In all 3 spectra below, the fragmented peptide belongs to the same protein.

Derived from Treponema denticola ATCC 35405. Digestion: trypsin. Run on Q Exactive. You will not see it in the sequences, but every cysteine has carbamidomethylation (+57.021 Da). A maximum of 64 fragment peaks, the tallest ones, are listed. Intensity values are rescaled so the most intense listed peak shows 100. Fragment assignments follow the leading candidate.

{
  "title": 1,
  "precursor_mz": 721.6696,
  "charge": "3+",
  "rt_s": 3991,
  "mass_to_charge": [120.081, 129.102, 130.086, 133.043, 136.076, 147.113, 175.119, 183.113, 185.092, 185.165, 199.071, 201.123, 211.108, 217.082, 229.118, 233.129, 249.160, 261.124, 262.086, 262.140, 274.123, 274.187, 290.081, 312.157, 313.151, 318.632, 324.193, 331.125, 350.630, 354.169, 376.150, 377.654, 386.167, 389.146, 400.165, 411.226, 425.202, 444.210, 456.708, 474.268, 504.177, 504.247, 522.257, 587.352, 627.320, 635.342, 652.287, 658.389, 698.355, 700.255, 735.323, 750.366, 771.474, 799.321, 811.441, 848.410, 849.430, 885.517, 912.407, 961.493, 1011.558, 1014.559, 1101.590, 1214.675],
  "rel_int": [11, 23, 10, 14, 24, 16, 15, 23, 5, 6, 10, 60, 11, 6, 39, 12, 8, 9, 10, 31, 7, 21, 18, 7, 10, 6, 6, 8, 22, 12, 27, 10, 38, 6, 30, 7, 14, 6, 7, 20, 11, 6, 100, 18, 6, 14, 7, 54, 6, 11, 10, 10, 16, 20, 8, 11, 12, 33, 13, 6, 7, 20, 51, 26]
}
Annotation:
522.257  y4
262.140  y2
400.165  b7^2+
376.150  internal PYD
136.076  immonium Y
129.102  y1-H2O
350.630  b6^2+
799.321  b7
147.113  y1
425.202  y3
635.342  y5
133.043  immonium C(cam)
912.407  b8
849.430  y7
504.177  internal CEVD
700.255  b6
848.410  b8-CH4SO
735.323  b7-CH4SO
130.086  y1-NH3
750.366  y6
652.287  internal PGHM(ox)NV
456.708  b8^2+
274.123  a3
504.247  y4-H2O
389.146  internal CEV
961.493  b9-CH4SO
Peptide call: M(ox)PGHM(ox)NVLLCEVDIPYDK
ID confidence: 0.98
Likely also present: EVLSENIAIAEVR/2 at m/z 721.90, with y1 175.119, b2 229.118, y2 274.187, y4 474.268, y5 587.352, y6 658.389, y7 771.474, y8 885.517, y9 1014.559, y10 1101.590, y11 1214.675

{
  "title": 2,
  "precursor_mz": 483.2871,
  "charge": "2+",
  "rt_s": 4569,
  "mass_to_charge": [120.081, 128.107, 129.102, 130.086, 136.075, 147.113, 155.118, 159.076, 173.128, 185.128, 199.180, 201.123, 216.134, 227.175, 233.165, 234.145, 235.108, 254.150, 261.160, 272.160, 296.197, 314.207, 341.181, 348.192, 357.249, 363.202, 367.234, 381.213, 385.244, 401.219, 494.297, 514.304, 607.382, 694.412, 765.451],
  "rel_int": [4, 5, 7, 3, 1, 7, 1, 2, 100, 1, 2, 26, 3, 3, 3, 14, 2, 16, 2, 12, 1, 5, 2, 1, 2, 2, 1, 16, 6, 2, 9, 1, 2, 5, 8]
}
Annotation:
173.128  a2
201.123  b2
254.150  b3-H2O
381.213  y3
234.145  y2
272.160  b3
494.297  y4
765.451  y7
147.113  y1
129.102  y1-H2O
385.244  internal LASI
694.412  y6
314.207  internal SIL
120.081  immonium F
216.134  y2-H2O
233.165  internal LF-CO
130.086  y1-NH3
227.175  internal IL
261.160  internal LF
607.382  y5
363.202  y3-H2O
159.076  internal AS
235.108  internal FS
199.180  internal IL-CO
341.181  b4-H2O
348.192  internal LFS
296.197  internal SIL-H2O
185.128  internal LA
Peptide call: SLASILFSK
ID confidence: 0.99

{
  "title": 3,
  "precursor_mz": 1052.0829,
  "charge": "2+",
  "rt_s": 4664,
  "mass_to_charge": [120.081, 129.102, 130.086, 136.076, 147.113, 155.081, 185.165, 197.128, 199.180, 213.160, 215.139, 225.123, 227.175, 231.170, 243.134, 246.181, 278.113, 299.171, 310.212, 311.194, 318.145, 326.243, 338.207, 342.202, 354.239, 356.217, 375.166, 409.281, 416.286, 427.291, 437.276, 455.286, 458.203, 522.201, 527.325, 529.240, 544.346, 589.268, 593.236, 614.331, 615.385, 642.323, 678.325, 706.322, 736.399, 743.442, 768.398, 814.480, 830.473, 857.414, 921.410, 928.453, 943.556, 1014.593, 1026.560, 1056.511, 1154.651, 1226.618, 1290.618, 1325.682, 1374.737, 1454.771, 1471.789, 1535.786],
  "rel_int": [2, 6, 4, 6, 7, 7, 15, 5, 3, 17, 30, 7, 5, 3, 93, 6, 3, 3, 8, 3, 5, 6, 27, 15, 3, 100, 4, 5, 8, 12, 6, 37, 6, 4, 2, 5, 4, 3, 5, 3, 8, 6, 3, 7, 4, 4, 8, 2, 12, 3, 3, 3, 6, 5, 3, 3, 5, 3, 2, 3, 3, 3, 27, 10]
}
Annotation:
356.217  b3
243.134  b2
455.286  b4
215.139  a2
1471.789  y15-CH4SO
338.207  b3-H2O
213.160  internal IV
185.165  internal IV-CO
830.473  y8
427.291  a4
1535.786  y15
768.398  y15^2+
416.286  y4
310.212  internal VIP
615.385  y6
147.113  y1
225.123  b2-H2O
155.081  internal PG
129.102  y1-H2O
326.243  internal IIV
246.181  y2
136.076  immonium Y
437.276  b4-H2O
943.556  y9
318.145  internal PGY
1154.651  y12-CH4SO
593.236  internal PGYGM(ox)A
1014.593  y10
227.175  internal II
544.346  y5
743.442  y7
736.399  y15-CH4SO^2+
130.086  y1-NH3
375.166  internal PGYG
522.201  internal PGYGM(ox)
299.171  internal QGL
1374.737  y14-CH4SO
199.180  internal II-CO
278.113  internal GYG
Peptide call: EIIVIPGYGM(ox)ALSQAQGLVK
ID confidence: 0.99

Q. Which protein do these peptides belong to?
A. proton-translocating NAD(P)(+) transhydrogenase (pntB, Q73NG4).

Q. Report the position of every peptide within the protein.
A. SLASILFSK (260-268), EIIVIPGYGMALSQAQGLVK (330-349), MPGHMNVLLCEVDIPYDK (373-390).

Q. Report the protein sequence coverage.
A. Covered: 47 of 682 residues = 7%.